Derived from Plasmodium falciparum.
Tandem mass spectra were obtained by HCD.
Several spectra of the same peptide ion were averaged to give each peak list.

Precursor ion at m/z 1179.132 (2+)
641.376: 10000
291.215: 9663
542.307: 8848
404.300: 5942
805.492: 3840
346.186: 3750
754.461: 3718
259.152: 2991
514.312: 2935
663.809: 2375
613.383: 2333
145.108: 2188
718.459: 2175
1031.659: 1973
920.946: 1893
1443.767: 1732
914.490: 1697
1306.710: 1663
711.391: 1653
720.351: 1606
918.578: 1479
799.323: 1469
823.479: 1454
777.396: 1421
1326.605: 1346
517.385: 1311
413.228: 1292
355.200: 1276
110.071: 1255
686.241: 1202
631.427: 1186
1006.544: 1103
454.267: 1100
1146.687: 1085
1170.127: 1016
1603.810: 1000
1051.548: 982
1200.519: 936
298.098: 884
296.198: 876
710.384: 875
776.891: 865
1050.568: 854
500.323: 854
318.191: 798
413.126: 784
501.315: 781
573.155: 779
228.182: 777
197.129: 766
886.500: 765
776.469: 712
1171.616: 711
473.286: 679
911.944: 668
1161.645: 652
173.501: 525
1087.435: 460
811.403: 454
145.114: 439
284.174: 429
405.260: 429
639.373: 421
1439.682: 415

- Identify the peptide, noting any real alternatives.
    [+144.1021]-NSPVVLC[+57.0215]HC[+57.0215]DLLSSNIIK[+144.1021]: almost certain

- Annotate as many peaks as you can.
  110.071: immonium H
145.108: tag ion
197.129: int(PV)
259.152: b1
291.215: y1
296.198: int(PVV)
298.098: int(C[+57.0215]H)
318.191: a2
346.186: b2
404.300: y2
413.126: int(HC[+57.0215]D)
514.312: a4
517.385: y3
542.307: b4
573.155: int(C[+57.0215]HC[+57.0215]D)
613.383: a5
631.427: y4
641.376: b5
663.809: b10++
718.459: y5
720.351: b11++
754.461: b6
776.891: b12++
777.396: b12++ iso1
805.492: y6
811.403: b13-H2O++
886.500: a7
911.944: b15-H2O++
914.490: b7
918.578: y7
920.946: b15++
1006.544: y16++
1031.659: y8
1051.548: b8
1146.687: y9
1170.127: prec-H2O++
1306.710: y10
1326.605: b10
1439.682: b11
1443.767: y11
1603.810: y12